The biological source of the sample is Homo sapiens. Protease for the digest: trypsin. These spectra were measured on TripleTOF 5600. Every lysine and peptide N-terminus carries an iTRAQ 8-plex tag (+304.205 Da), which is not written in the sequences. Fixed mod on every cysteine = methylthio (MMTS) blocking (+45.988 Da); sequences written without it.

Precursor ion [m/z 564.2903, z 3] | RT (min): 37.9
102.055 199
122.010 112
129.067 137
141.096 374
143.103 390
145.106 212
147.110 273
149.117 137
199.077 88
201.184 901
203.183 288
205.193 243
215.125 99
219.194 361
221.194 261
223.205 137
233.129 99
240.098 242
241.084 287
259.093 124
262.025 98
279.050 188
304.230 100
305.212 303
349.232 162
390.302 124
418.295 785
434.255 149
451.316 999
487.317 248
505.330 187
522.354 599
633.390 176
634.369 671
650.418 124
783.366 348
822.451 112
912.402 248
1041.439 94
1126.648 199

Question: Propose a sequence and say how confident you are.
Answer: LSECEEQAK (firm, 99%)

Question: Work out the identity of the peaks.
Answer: y1+ +K (451.316) | y2+ +A (522.354) | y3+ +Q (650.418) | b1+ +L (418.295) | b2+ +S (505.330) | b3+ +E (634.369) | b4+ +C (783.366) | b5+ +E (912.402) | b6+ +E (1041.439) | y3-NH3+ (633.390) | b2-H2O+ (487.317) | a1+ (390.302) | internal EE (259.093) | imm(E) (102.055) | tag ion (305.212)

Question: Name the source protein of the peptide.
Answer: Staphylococcal nuclease domain-containing protein 1 (SND1, Q7KZF4), residues 149 to 157.

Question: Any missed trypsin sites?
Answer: Zero missed sites.

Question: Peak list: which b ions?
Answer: b1, b2, b3, b4, b5 and b6.